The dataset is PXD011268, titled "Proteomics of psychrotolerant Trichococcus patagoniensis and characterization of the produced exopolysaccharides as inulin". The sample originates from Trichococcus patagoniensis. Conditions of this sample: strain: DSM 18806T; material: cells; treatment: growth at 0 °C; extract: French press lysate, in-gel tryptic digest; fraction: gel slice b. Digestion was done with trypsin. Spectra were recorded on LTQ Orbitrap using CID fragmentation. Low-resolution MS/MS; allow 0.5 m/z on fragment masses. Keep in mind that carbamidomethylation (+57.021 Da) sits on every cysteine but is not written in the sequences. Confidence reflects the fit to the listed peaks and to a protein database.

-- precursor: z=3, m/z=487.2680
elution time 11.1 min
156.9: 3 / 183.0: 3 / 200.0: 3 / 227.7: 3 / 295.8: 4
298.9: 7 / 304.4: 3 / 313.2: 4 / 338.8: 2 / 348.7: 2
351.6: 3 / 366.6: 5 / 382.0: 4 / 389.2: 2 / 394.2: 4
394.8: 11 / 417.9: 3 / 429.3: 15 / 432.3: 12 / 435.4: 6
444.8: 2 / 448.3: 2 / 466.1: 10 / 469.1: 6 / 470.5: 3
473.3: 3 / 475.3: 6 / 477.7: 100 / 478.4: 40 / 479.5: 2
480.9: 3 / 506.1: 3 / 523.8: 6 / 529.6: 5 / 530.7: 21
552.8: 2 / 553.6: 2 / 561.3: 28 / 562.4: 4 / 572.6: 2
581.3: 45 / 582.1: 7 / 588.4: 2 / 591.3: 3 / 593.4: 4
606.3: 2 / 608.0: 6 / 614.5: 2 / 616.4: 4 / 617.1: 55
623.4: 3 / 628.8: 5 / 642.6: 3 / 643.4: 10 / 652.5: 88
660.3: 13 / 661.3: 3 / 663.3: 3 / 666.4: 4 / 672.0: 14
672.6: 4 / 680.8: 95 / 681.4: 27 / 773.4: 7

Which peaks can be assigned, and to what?
b2 156.9
y3 432.3
y7^2 466.1
y8^2 530.7
y9^2 581.3
y4 588.4
y10^2 617.1
y11-18^2 643.4
y11^2 652.5
y12-18^2 672.0
y12^2 680.8

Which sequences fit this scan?
VGAATETELRERK
Certainty: very strong, 99%

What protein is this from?
Chaperonin GroEL (groEL, A0A2T5I8C0), residues 379 to 391.

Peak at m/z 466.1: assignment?
Ion: y7^2. m/z: 466.1. Corresponds to the last 7 residues (TELRERK), charge 2+.